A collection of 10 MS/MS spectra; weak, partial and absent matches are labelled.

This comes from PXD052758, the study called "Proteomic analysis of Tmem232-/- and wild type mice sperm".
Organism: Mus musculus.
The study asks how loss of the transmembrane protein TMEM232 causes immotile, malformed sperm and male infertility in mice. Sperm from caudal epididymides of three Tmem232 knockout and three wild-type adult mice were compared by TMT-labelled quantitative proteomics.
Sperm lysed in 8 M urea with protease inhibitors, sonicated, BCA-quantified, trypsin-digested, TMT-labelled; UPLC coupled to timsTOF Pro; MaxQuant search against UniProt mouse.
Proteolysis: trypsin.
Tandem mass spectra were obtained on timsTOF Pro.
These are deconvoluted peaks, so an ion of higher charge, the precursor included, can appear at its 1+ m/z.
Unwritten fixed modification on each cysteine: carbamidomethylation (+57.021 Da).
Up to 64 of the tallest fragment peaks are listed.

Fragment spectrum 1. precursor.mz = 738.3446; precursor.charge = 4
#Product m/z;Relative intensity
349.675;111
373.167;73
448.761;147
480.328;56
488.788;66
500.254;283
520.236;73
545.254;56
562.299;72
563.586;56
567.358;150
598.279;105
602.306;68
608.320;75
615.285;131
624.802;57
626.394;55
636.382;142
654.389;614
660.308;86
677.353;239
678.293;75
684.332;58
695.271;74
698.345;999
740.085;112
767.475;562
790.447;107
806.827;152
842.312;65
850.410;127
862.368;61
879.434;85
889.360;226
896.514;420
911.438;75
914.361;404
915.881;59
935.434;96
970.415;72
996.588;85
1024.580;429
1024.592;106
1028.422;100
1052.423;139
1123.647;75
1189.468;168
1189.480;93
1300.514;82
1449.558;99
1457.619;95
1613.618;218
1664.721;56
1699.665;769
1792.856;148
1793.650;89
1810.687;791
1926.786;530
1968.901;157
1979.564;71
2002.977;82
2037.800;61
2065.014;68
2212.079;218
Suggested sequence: IRPISSIEQVQSYMEHYCNN(deam)STHR (0.95)
Chemical formula: C124H192N38O42S2 | Precursor mass error: -0.2 ppm | Measured neutral mass: 2949.349 Da
Peak labels: 500.254 = y(4)+ | 615.285 = y(5)+ | 889.360 = y(7)+ | 1052.423 = y(8)+ | 1189.480 = y(9)+ | 1449.558 = y(11)+ | 806.827 = y(12)++ | 1699.665 = y(13)+ | 914.361 = y(14)++ | 1926.786 = y(15)+ | 480.328 = b(4)+ | 567.358 = b(5)+ | 654.389 = b(6)+ | 767.475 = b(7)+ | 896.514 = b(8)+ | 448.761 = b(8)++ | 1024.580 = b(9)+ | 1123.647 = b(10)+ | 1300.514 = y(10)-H2O+ | 1810.687 = y(14)-NH3+ | 2037.800 = y(16)-NH3+ | 636.382 = b(6)-H2O+ | 626.394 = a(6)+ | 996.588 = a(9)+

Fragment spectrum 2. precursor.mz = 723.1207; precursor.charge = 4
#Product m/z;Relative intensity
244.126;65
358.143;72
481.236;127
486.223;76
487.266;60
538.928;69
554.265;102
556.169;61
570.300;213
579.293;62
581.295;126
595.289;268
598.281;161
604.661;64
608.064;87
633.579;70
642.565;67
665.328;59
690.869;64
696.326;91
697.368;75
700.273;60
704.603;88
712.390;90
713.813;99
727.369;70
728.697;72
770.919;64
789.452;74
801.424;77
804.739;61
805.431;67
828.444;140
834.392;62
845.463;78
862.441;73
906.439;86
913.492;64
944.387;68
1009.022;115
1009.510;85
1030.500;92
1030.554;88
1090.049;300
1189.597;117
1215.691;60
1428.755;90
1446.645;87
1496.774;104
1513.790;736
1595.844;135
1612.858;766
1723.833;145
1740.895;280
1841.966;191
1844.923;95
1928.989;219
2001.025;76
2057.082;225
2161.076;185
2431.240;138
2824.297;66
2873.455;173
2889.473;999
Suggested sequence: (+26)-LGYTHLYSSTQVSVRPLQHTQYER (0.35)
Measured neutral mass: 2888.454 Da
Peak labels: 595.289 = y(4)+ | 696.326 = y(5)+ | 1513.790 = y(12)+ | 1612.858 = y(13)+ | 1740.895 = y(14)+ | 1841.966 = y(15)+ | 1090.049 = y(18)++ | 481.236 = b(8)++ | 1928.989 = b(17)+ | 2057.082 = b(18)+ | 1496.774 = y(12)-NH3+ | 1595.844 = y(13)-NH3+ | 862.441 = y(14)-NH3++ | 2161.076 = y(18)-H2O+ | 1030.500 = b(9)-H2O+ | 2889.473 = precursor+

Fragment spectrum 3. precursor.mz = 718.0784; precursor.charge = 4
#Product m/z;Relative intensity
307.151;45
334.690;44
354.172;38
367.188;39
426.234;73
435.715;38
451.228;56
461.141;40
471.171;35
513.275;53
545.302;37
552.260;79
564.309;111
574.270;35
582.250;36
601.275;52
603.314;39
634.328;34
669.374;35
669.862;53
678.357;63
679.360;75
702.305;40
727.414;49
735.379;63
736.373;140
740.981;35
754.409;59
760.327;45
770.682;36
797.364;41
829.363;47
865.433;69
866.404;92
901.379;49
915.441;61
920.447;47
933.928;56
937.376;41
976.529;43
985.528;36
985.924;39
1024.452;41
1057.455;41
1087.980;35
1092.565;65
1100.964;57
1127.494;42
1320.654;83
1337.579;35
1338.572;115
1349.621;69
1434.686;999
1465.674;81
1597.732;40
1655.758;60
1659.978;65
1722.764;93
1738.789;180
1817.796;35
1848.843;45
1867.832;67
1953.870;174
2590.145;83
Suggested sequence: NKPTINSCSQSGEKPDTCEGNLEFR picked at isotope +1 (0.99)
Chemical formula: C116H186N36O45S2 | Measured neutral mass: 2868.284 Da (M+1 peak)
Peak labels: 451.228 = y(3)+ | 564.309 = y(4)+ | 678.357 = y(5)+ | 735.379 = y(6)+ | 1024.452 = y(8)+ | 1337.579 = y(11)+ | 1465.674 = y(12)+ | 1738.789 = y(15)+ | 933.928 = y(16)++ | 1953.870 = y(17)+ | 1057.455 = y(18)++ | 1100.964 = y(19)++ | 334.690 = b(6)++ | 915.441 = b(8)+ | 702.305 = b(13)++ | 1848.843 = y(16)-H2O+ | 1338.572 = b(24)-H2O++ | 426.234 = PTIN internal | 679.360 = y(5)+ isotope

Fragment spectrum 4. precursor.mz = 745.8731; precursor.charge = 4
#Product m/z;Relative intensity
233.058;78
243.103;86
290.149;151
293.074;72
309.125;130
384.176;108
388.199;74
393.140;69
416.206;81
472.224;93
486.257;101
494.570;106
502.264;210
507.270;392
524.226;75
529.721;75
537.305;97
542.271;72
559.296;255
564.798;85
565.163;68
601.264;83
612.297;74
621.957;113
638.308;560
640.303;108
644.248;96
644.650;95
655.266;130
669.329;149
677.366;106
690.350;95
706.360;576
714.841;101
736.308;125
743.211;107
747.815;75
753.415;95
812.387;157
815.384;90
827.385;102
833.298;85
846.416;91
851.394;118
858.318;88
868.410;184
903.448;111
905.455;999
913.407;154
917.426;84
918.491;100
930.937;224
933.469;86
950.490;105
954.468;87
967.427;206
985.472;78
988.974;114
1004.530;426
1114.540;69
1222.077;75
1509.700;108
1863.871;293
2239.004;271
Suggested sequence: NHGVVMPDANKEN(deam)TLNQLVGAAFGAAGQR (0.30) or NHGVVMPDANKENTLN(deam)QLVGAAFGAAGQR (0.30) or NHGVVMPDAN(deam)KENTLNQLVGAAFGAAGQR (0.25)
The fragments leave the site open.
Measured neutral mass: 2979.463 Da
Peak labels for the leading candidate: 502.264 = y(5)+ | 559.296 = y(6)+ | 706.360 = y(7)+ | 905.455 = y(10)+ | 1004.530 = y(11)+ | 309.125 = b(3)+ | 507.270 = b(5)+ | 638.308 = b(6)+ | 868.410 = b(16)++ | 1863.871 = b(17)+ | 621.957 = b(17)+++ | 988.974 = b(18)++ | 542.271 = y(6)-NH3+ | 416.206 = y(9)-NH3++ | 1114.540 = y(22)-H2O++ | 290.149 = AAF internal

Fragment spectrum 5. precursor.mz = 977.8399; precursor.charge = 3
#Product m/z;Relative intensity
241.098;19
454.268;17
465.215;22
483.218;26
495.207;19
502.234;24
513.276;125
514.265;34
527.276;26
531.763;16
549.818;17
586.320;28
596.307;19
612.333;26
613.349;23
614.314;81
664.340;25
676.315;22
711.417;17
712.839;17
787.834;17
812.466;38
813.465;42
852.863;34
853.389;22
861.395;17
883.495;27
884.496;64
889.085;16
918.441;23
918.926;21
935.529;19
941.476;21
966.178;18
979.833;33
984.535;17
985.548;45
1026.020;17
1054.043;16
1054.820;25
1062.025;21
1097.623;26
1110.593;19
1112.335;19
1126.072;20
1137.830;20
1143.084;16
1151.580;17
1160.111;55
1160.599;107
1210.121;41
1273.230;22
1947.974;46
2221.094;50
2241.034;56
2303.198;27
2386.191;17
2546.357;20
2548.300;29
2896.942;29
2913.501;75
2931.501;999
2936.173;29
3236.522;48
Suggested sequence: VGSAADIPINISETDLSLLTATVVPPSGR and a potassium ion in place of a proton (+37.956 Da), position not fixed by the fragments (0.40)
Measured neutral mass: 2930.498 Da
Peak labels: 513.276 = y(5)+ | 711.417 = y(7)+ | 812.466 = y(8)+ | 883.495 = y(9)+ | 984.535 = y(10)+ | 1097.623 = y(11)+ | 2546.357 = y(24)+ | 614.314 = b(7)+ | 1947.974 = b(19)+ | 2221.094 = b(22)+ | 483.218 = b(6)-H2O+ | 596.307 = b(7)-H2O+ | 586.320 = a(7)+ | 2931.501 = precursor+

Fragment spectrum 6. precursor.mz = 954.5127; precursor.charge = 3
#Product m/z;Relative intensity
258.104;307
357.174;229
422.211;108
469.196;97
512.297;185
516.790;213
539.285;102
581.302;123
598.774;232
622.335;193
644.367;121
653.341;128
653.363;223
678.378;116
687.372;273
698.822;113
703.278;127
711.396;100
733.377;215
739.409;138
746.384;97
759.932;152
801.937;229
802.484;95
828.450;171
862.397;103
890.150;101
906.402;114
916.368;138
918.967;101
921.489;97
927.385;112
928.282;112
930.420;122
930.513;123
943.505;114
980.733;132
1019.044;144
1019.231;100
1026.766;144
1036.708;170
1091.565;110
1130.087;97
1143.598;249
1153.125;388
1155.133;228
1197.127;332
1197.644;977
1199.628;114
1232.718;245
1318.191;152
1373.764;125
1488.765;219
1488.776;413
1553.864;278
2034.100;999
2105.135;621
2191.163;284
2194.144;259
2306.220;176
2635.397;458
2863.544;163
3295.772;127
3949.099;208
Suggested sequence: no reliable match
Measured neutral mass: 2860.516 Da

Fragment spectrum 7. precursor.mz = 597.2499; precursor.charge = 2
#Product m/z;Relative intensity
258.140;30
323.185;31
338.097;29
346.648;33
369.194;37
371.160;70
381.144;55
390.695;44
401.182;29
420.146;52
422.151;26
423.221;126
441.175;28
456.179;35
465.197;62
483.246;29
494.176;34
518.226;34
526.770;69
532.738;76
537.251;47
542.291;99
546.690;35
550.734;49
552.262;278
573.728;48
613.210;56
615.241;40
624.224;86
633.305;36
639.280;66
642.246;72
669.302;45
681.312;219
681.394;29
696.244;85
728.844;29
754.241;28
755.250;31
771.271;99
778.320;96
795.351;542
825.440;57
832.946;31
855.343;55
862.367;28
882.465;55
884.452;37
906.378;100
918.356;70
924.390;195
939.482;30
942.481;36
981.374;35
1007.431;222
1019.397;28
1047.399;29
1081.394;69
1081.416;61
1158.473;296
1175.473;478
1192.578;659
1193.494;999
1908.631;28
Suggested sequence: GET(-h2o)ENEEFEK (0.85)
Chemical formula: C50H72N12O22 | Precursor mass error: -2.6 ppm | Measured neutral mass: 1192.485 Da
Peak labels: 423.221 = y(3)+ | 552.262 = y(4)+ | 681.312 = y(5)+ | 795.351 = y(6)+ | 924.390 = y(7)+ | 1007.431 = y(8)+ | 642.246 = b(6)+ | 771.271 = b(7)+ | 918.356 = b(8)+ | 1047.399 = b(9)+ | 778.320 = y(6)-NH3+ | 906.378 = y(7)-H2O+ | 381.144 = b(4)-H2O+ | 624.224 = b(6)-H2O+ | 754.241 = b(7)-NH3+ | 1019.397 = a(9)+ | 1193.494 = precursor+

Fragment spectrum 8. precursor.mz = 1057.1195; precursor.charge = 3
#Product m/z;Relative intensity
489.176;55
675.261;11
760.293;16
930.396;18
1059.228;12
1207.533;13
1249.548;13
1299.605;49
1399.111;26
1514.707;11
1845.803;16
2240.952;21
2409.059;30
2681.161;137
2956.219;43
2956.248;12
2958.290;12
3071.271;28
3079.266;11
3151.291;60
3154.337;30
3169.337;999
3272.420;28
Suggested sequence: VNCDPSSGLSCFN(deam)SEQSPPLCHDYELR (0.80) or VNCDPSSGLSCFNSEQSPPLCHDYELR picked at isotope +1 (0.05)
A deamidated peptide is hard to tell from a heavier isotope of the unmodified one.
Measured neutral mass: 3168.337 Da
Peak labels for the leading candidate: 1299.605 = y(10)+ | 1514.707 = y(12)+ | 1845.803 = y(15)+ | 2681.161 = y(23)+ | 2956.219 = y(25)+ | 489.176 = b(4)+ | 760.293 = b(7)+ | 930.396 = b(9)+ | 3169.337 = precursor+

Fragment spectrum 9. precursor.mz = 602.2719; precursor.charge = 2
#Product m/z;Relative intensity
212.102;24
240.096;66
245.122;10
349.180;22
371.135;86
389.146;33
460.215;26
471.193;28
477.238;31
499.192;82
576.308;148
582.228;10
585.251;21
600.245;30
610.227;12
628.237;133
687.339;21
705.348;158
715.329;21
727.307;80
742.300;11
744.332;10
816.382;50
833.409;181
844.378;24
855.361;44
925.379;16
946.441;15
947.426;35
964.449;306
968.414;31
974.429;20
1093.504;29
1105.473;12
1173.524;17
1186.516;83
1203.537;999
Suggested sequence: QE(-h2o)MQEVQSSR (0.85)
Chemical formula: C47H78N16O19S | Precursor mass error: -4.8 ppm | Measured neutral mass: 1202.529 Da
Peak labels: 349.180 = y(3)+ | 477.238 = y(4)+ | 576.308 = y(5)+ | 705.348 = y(6)+ | 833.409 = y(7)+ | 964.449 = y(8)+ | 240.096 = b(2)+ | 371.135 = b(3)+ | 499.192 = b(4)+ | 628.237 = b(5)+ | 727.307 = b(6)+ | 855.361 = b(7)+ | 245.122 = y(2)-NH3+ | 460.215 = y(4)-NH3+ | 687.339 = y(6)-H2O+ | 816.382 = y(7)-NH3+ | 946.441 = y(8)-H2O+ | 947.426 = y(8)-NH3+ | 610.227 = b(5)-H2O+ | 925.379 = b(8)-NH3+ | 212.102 = a(2)+ | 600.245 = a(5)+ | 1203.537 = precursor+ | 389.146 = MQE internal

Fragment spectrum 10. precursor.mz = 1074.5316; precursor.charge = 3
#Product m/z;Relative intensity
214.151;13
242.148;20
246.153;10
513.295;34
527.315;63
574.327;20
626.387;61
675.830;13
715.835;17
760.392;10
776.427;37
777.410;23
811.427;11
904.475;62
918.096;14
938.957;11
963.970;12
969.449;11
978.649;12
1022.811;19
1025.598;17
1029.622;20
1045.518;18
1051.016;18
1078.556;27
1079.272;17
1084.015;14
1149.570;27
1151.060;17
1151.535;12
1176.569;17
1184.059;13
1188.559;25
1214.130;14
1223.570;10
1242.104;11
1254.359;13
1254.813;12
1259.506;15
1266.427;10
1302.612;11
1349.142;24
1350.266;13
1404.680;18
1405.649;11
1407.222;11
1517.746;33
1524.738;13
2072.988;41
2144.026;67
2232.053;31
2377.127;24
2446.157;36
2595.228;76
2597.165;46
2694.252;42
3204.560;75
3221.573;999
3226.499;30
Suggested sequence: TAQIIVNN(deam)EHPQQETPAAEASSGATTGTVAAR (0.50) or TAQIIVN(deam)NEHPQQETPAAEASSGATTGTVAAR (0.35)
The fragments leave the site open.
Measured neutral mass: 3220.573 Da
Peak labels for the leading candidate: 246.153 = y(2)+ | 574.327 = y(6)+ | 776.427 = y(8)+ | 904.475 = y(10)+ | 1078.556 = y(12)+ | 1149.570 = y(13)+ | 1517.746 = y(17)+ | 1051.016 = y(22)++ | 1184.059 = y(24)++ | 1404.680 = y(28)++ | 527.315 = b(5)+ | 626.387 = b(6)+ | 2072.988 = b(19)+ | 2144.026 = b(20)+ | 2446.157 = b(24)+ | 1223.570 = b(24)++ | 963.970 = b(18)-NH3++ | 3221.573 = precursor+ | 242.148 = VAA internal